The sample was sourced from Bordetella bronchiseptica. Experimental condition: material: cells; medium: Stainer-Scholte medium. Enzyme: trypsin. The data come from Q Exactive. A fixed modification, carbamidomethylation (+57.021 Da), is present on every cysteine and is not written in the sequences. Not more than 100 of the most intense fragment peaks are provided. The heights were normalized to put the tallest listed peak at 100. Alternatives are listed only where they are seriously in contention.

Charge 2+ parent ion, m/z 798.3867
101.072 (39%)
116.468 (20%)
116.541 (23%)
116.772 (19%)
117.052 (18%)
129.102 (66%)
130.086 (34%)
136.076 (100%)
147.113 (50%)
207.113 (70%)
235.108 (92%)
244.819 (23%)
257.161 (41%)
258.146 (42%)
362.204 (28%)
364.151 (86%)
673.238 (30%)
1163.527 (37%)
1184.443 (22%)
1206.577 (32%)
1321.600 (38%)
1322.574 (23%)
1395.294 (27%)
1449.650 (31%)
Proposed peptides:
1) YAEISDREAQASQK (prob. 90%)
Molecular formula: C66H106N20O26
Intensity explained: 76%
Bond coverage: 6 of 13
Organism: Bordetella bronchiseptica
Observed mass: 1594.759 Da
Peak annotations:
  136.076 Imm-Y
  235.108 b2
  364.151 b3
  207.113 a2
  129.102 y1-H2O
  147.113 y1
  258.146 y2-NH3
  257.161 y2-H2O
  101.072 Imm-Q
  1321.600 b12
  1163.527 b10
  130.086 y1-NH3
  1449.650 b13
  362.204 y3